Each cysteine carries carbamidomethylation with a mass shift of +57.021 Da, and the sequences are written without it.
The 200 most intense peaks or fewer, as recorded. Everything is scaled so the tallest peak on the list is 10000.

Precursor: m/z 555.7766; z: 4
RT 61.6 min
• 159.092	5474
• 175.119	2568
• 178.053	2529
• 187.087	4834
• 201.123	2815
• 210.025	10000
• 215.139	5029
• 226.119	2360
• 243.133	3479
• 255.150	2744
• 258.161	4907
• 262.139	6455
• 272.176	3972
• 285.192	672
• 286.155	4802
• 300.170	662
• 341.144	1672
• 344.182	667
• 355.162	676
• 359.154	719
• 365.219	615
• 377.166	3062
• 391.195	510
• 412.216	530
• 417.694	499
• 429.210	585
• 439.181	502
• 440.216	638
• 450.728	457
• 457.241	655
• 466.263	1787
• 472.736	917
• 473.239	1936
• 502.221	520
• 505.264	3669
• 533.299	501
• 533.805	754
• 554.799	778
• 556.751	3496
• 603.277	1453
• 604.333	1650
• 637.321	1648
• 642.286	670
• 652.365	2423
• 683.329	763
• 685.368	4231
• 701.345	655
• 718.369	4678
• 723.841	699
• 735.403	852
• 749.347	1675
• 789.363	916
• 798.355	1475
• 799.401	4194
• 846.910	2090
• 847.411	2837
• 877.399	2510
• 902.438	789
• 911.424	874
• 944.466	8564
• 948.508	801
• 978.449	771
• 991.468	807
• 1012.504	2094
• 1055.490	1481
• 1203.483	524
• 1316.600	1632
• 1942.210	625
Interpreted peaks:
- 262.139: y2
- 377.166: y3
- 505.264: y4
- 604.333: y5
- 718.369: y6
- 847.411: y7
- 944.466: y8
- 472.736: y8^2
- 1316.600: y11
- 846.910: y14^2
- 911.424: y15^2
- 286.155: b2
- 359.154: y3-H2O
- 701.345: y6-NH3
- 1055.490: y9-NH3
- 902.438: y15-H2O^2
- 258.161: a2
- 341.144: internal-PEN
- 344.182: internal-LET
- 355.162: internal-EQP
- 391.195: internal-FKD
- 429.210: internal-WLE
- 440.216: internal-PENV
- 457.241: internal-NVKD
- 159.092: Imm-W
Top candidate: VWLETFKDEQPENVKDDK
Probability correct: 0.99
Other candidates: nothing close
PTMs: none
Elemental formula: C99H150N24O34
Theoretical neutral mass: 2219.0746 Da
Backbone bonds with an ion: 11 of 17
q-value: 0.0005
Precursor neutral mass: 2219.077 Da

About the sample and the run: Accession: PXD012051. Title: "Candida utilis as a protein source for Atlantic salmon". Species: Salmo salar. Sample details: material: blood plasma. Enzymatic digestion was performed using trypsin. For these measurements the instrument was Q Exactive.